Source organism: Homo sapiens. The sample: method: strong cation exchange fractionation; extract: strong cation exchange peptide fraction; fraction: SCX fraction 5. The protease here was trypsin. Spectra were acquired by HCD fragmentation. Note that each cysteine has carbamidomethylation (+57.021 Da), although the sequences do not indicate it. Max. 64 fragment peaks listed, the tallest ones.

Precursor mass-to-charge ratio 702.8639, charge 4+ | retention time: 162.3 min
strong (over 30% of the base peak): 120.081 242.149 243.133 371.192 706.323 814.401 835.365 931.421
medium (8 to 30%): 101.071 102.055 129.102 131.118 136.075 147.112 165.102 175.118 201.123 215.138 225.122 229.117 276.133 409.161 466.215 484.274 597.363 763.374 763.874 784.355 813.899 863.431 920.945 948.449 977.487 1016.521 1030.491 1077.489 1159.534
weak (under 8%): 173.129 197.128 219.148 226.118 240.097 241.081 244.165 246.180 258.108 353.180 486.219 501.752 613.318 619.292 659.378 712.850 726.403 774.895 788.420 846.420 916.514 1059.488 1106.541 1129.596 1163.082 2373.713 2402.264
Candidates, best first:
1) IQEIIEQLDVTTSEYEKEKLNER at M+1 | high, 90%
Modified residues: none | Calculated monoisotopic mass: 2806.4236 Da | Share of listed intensity explained: 38% | Source protein: 60 kDa heat shock protein, mitochondrial (HSPD1, P10809) | Neutral mass: 2807.426 Da (M+1 peak)
Ion assignments:
175.118 → y1
659.378 → y5
788.420 → y6
916.514 → y7
712.850 → y11++
763.374 → y12++
813.899 → y13++
863.431 → y14++
920.945 → y15++
977.487 → y16++
242.149 → b2
371.192 → b3
484.274 → b4
597.363 → b5
726.403 → b6
225.122 → b2-NH3
353.180 → b3-H2O
486.219 → int EQLD
101.071 → immonium Q
102.055 → immonium E
136.075 → immonium Y
763.874 → y12++ M+1
814.401 → y13++ M+1